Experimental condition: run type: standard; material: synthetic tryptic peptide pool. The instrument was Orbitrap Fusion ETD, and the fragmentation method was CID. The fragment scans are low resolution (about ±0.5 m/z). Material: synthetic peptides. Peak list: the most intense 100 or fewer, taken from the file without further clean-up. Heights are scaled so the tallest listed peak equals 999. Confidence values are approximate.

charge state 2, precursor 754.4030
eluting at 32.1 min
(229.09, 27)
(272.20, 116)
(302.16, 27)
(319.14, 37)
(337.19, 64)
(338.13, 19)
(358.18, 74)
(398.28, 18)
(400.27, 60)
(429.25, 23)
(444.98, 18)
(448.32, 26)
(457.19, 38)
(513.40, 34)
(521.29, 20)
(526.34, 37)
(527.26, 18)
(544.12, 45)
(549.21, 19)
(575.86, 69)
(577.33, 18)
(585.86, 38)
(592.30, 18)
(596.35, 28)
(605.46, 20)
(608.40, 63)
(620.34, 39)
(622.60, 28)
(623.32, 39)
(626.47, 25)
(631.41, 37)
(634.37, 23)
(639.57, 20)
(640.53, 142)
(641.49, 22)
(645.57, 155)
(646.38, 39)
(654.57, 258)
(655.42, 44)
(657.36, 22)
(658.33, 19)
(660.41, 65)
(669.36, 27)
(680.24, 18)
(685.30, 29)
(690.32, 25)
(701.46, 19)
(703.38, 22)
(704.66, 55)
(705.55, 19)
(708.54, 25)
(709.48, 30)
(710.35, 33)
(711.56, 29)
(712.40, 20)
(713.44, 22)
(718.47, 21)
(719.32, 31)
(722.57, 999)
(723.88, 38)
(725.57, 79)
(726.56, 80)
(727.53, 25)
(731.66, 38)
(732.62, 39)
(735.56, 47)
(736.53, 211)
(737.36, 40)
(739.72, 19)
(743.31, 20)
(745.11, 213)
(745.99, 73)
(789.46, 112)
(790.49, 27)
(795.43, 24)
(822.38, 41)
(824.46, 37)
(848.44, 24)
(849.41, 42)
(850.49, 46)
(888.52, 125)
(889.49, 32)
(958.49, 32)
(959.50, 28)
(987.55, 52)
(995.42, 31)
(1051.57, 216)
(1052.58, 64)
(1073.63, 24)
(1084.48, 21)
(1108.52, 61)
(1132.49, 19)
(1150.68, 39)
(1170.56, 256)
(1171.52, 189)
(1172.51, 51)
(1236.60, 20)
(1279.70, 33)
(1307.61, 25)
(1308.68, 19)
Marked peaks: y(8) (1051.57) | prec-H2O++ (745.11) | y(10)++ (640.53) | y(7) (888.52) | y(2) (272.20) | y(6) (789.46) | b(3) (358.18) | y(5) (660.41) | y(8) isotope (1052.58) | b(9) (1108.52) | y(3) (400.27) | y(9) (1150.68) | b(5) (620.34) | b(4) (457.19) | y(4) (513.40) | y(10) (1279.70) | y(7) isotope (889.49) | b(8) (995.42) | b(6) (719.32) | y(6) isotope (790.49) | b(2) (229.09) | b(7) (848.44) | a(4) (429.25) | b(10) (1236.60)
Top hit: VEEVYVEM(+15.99)LKPR - 99%
Modifications: oxidation on M8 | Chemical formula: C67H110N16O21S | Precursor error: +10.8 ppm | Share of listed intensity explained: 28% | Bond coverage: 9 of 11 | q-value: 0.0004 | Observed mass: 1506.791 Da | Cleavage: one end was not made by the enzyme | Order taken from the database: V1-E2, P11-R12